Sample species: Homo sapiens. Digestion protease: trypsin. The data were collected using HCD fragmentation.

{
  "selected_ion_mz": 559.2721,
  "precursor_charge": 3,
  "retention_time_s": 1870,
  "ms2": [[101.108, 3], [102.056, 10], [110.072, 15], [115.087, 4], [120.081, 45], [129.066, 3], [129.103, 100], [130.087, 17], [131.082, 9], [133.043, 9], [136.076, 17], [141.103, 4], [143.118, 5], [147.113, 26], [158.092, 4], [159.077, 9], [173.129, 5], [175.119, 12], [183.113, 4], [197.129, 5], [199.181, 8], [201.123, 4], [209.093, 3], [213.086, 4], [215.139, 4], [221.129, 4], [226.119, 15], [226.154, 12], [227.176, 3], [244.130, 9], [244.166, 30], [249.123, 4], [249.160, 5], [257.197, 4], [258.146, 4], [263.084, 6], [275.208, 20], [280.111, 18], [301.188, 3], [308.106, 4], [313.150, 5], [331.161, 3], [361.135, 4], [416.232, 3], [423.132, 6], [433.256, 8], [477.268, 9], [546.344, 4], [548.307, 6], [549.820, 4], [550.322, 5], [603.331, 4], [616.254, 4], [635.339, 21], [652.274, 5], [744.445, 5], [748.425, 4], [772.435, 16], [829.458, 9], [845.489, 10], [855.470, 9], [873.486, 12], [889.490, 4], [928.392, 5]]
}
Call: C(+57.02)FDKTFEISASDKK, 0.99
Modified residues: carbamidomethylation on C1
Theoretical neutral mass: 1674.7923 Da
Intensity explained: 51%
Taxon: Homo sapiens
Precursor neutral mass: 1674.794 Da
Residues whose order the peaks leave open: C1-F2, K4-T5, F6-E7, S11-D12
Fragment assignments:
| m/z | ion |
|---|---|
| 129.103 | y1-H2O |
| 120.081 | F immonium |
| 147.113 | y1 |
| 635.339 | y6 |
| 275.208 | y2 |
| 280.111 | a2 |
| 130.087 | y1-NH3 |
| 102.056 | E immonium |
| 133.043 | a1 |
| 477.268 | y4 |
| 423.132 | b3 |
| 548.307 | y5 |
| 928.392 | b7 |
| 652.274 | b5 |
| 313.150 | int(SDK-H2O) |
| 361.135 | int(SASD) |
| 308.106 | b2 |
| 257.197 | y2-H2O |
| 748.425 | y7 |
| 101.108 | K immonium |
| 331.161 | int(SDK) |